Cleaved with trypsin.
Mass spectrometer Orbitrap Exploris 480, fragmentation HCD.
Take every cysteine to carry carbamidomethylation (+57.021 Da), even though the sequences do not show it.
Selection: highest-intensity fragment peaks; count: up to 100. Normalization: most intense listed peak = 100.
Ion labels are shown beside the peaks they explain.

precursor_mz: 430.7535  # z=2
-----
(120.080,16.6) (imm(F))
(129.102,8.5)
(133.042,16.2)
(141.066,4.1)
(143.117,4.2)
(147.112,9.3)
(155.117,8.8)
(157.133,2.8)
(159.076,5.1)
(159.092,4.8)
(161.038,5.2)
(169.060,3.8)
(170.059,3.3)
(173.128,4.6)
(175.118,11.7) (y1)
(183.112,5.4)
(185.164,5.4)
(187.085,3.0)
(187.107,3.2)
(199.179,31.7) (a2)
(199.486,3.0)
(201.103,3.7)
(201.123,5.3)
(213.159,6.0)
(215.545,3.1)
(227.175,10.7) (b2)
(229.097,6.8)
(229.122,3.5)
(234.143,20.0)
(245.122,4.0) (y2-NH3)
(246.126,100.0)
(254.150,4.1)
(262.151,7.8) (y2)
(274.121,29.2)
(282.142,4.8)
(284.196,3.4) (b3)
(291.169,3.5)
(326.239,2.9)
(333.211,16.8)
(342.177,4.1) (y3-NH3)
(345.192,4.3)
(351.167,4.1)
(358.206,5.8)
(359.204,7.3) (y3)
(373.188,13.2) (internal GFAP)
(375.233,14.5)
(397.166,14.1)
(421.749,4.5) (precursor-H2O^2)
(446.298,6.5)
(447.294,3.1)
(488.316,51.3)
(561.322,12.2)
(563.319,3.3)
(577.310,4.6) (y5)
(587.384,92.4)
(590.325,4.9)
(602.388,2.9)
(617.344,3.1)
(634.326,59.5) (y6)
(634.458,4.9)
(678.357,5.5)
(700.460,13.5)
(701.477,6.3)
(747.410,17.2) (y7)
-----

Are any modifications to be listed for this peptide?
No reportable modification.

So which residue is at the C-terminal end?
The residue is arginine (R).

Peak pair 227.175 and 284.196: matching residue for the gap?
The peaks are 57.021 apart, matching glycine (G) with residue mass 57.021.

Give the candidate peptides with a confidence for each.
ILGFAPSR
How sure: very strong, 98%

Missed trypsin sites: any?
None were missed.

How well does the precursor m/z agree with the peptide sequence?
Error in ppm: +1.0 (calculated m/z 430.7531).

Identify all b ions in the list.
b2 and b3.